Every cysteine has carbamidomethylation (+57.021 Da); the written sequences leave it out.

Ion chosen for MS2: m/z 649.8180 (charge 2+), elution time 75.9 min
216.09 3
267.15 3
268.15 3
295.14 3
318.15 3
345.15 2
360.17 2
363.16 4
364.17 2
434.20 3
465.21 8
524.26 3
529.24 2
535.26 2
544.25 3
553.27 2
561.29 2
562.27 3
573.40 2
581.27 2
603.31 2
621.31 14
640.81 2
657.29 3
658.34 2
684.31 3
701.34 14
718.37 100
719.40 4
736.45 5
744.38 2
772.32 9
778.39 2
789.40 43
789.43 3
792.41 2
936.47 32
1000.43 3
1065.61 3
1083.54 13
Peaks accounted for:
y4 524.26
y5 621.31
y6 718.37
y7 789.40
y8 936.47
y9 1083.54
b2 216.09
b3 363.16
b5 581.27
y3-NH3 360.17
y6-NH3 701.34
b3-H2O 345.15
precursor-H2O++ 640.81
int(PPFMA) 544.25
Best candidate: TNFFAPPFMAR, probability 0.99
Formula: C62H87N15O14S
Precursor mass error: -4.9 ppm
Matched intensity: 75%
Bond coverage: 6 of 10
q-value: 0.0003
Precursor neutral mass: 1297.621 Da
Residues the ladder does not order: T1-N2, F8-R11

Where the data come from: Digestion was done with trypsin. The measurements were made on timsTOF Pro.